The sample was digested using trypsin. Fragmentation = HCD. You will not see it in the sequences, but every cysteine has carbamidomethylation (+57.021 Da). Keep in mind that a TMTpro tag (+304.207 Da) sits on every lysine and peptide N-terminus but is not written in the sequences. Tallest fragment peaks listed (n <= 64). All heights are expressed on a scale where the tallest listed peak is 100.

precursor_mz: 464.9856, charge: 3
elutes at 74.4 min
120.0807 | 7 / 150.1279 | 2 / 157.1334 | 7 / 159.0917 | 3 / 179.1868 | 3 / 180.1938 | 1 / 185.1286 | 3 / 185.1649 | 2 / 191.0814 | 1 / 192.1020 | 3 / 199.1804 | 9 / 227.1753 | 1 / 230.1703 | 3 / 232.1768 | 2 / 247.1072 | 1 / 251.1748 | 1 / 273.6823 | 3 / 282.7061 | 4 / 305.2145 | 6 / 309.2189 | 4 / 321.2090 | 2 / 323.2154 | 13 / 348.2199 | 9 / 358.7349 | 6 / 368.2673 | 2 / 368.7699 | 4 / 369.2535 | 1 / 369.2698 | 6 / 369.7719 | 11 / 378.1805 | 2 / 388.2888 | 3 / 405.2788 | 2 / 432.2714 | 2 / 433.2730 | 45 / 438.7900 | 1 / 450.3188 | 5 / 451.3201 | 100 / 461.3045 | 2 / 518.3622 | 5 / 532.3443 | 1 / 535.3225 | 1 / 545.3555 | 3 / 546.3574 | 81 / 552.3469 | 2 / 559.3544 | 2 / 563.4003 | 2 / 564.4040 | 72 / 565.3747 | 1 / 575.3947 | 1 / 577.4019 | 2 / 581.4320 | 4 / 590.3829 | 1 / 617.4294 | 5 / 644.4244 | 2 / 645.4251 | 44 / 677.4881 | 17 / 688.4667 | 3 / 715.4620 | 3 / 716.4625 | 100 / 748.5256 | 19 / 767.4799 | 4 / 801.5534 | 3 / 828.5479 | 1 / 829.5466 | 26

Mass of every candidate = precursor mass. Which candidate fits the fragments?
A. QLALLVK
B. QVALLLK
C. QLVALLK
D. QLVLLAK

Selected: C, QLVALLK.

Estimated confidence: very strong, 98%
Peak identities:
451.3201 y1
716.4625 b4
546.3574 b2
564.4040 y2
433.2730 b1
645.4251 b3
829.5466 b5
748.5256 y4
677.4881 y3
199.1804 internal LL-CO
157.1334 internal AL-CO
305.2145 tag ion
518.3622 a2
617.4294 a3
282.7061 y2 2+
185.1286 internal AL
688.4667 a4
801.5534 a5
405.2788 a1
227.1753 internal LL